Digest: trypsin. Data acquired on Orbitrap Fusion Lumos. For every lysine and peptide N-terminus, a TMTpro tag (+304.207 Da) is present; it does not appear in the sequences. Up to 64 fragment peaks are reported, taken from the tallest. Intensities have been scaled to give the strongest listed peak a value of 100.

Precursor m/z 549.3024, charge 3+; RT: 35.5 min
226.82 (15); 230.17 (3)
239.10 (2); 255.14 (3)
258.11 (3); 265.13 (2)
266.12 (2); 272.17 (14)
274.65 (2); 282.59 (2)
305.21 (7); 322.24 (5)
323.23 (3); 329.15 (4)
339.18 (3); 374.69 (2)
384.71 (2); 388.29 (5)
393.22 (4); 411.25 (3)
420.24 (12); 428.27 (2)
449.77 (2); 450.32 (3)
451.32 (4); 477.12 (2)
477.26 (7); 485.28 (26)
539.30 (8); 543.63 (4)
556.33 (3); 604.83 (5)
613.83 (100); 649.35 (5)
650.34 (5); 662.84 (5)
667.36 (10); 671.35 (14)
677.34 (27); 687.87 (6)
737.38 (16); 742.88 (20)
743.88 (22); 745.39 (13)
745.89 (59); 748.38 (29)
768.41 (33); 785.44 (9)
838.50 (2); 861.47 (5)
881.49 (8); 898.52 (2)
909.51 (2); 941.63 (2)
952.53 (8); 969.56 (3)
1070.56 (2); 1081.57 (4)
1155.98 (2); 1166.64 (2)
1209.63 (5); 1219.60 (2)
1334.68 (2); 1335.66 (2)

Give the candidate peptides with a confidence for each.
- N(deam)GAEAITQQRPR, secure

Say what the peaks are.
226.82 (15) [unassigned]; 230.17 (3) [unassigned]
239.10 (2) [unassigned]; 255.14 (3) [y2-NH3]
258.11 (3) [internal GAE]; 265.13 (2) [unassigned]
266.12 (2) [unassigned]; 272.17 (14) [y2]
274.65 (2) [unassigned]; 282.59 (2) [unassigned]
305.21 (7) [intact tag]; 322.24 (5) [unassigned]
323.23 (3) [unassigned]; 329.15 (4) [internal GAEA]
339.18 (3) [unassigned]; 374.69 (2) [unassigned]
384.71 (2) [y6-NH3 2+]; 388.29 (5) [unassigned]
393.22 (4) [y6 2+]; 411.25 (3) [y3-NH3]
420.24 (12) [b1]; 428.27 (2) [y3]
449.77 (2) [y7 2+]; 450.32 (3) [unassigned]
451.32 (4) [unassigned]; 477.12 (2) [unassigned]
477.26 (7) [b2]; 485.28 (26) [y8 2+]
539.30 (8) [y4-NH3]; 543.63 (4) [prec-NH3 3+]
556.33 (3) [y4]; 604.83 (5) [y11-H2O 2+]
613.83 (100) [y11 2+]; 649.35 (5) [a4]
650.34 (5) [unassigned]; 662.84 (5) [unassigned]
667.36 (10) [y5-NH3]; 671.35 (14) [unassigned]
677.34 (27) [b4]; 687.87 (6) [b10 2+]
737.38 (16) [unassigned]; 742.88 (20) [unassigned]
743.88 (22) [unassigned]; 745.39 (13) [unassigned]
745.89 (59) [unassigned]; 748.38 (29) [b5]
768.41 (33) [y6-NH3]; 785.44 (9) [y6]
838.50 (2) [unassigned]; 861.47 (5) [b6]
881.49 (8) [y7-NH3]; 898.52 (2) [y7]
909.51 (2) [unassigned]; 941.63 (2) [unassigned]
952.53 (8) [y8-NH3]; 969.56 (3) [y8]
1070.56 (2) [unassigned]; 1081.57 (4) [y9-NH3]
1155.98 (2) [unassigned]; 1166.64 (2) [unassigned]
1209.63 (5) [y11-NH3]; 1219.60 (2) [unassigned]
1334.68 (2) [unassigned]; 1335.66 (2) [unassigned]